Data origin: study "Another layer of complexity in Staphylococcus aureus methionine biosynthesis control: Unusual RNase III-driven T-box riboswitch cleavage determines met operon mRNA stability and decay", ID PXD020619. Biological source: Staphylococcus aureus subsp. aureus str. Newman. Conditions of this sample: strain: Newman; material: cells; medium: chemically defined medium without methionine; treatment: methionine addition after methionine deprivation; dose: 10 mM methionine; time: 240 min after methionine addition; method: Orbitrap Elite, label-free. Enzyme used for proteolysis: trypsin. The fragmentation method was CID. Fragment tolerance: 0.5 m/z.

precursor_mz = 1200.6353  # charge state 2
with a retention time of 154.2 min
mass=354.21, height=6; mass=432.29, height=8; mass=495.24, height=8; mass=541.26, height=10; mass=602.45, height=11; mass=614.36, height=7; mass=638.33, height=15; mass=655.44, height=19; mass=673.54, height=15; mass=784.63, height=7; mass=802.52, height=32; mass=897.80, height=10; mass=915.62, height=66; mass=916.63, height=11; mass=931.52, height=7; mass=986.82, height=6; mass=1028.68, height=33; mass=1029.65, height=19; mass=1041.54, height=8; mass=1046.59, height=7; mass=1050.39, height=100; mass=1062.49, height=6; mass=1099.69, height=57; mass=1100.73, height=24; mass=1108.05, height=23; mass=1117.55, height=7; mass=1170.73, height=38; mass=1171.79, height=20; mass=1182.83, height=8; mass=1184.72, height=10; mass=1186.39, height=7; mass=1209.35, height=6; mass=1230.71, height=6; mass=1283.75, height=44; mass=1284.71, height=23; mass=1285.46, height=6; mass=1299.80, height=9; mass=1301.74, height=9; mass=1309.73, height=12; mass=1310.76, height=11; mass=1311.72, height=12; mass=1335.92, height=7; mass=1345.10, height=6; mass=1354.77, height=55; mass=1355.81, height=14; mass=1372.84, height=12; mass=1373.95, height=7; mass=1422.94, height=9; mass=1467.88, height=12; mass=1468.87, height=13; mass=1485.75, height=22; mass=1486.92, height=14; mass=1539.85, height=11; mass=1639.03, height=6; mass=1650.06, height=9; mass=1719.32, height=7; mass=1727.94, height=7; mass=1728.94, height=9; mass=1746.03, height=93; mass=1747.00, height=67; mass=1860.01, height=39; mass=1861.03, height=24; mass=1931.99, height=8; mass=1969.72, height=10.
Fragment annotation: {"y4": 432.29, "y6": 602.45, "y7": 673.54, "y8": 802.52, "y9": 915.62, "y10": 1028.68, "y11": 1099.69, "y12": 1170.73, "y13": 1283.75, "y14": 1354.77, "y17": 1746.03, "y18": 1860.01, "y21++": 1050.39, "y22++": 1108.05, "b6": 541.26, "b10": 1046.59, "b11": 1117.55, "b12": 1230.71, "b13": 1301.74, "b14": 1372.84, "b15": 1485.75, "b17": 1727.94, "y17-NH3": 1728.94, "b7-NH3": 638.33, "b7 or y7-H2O": 655.44, "y15-H2O or b15-H2O": 1467.88, "y15-NH3 or b15-NH3": 1468.87, "y9 13C": 916.63, "y10 13C": 1029.65, "y11 13C": 1100.73, "y12 13C": 1171.79, "y13 13C": 1284.71, "y14 13C": 1355.81, "b14 13C": 1373.95, "b15 13C": 1486.92, "y17 13C": 1747.00, "y18 13C": 1861.03}
Call: SVDPAANPYMALAAILEAGLDGIK
Probability correct: 90%
Next best: n/a
PTMs: none
Molecular formula: C107H174N26O34S
Error: +6.4 ppm
Bond coverage: 14 of 23
Order not fixed by the main ion series: S1-V2, P4-A6, P8-M10, G19-L20, D21-K24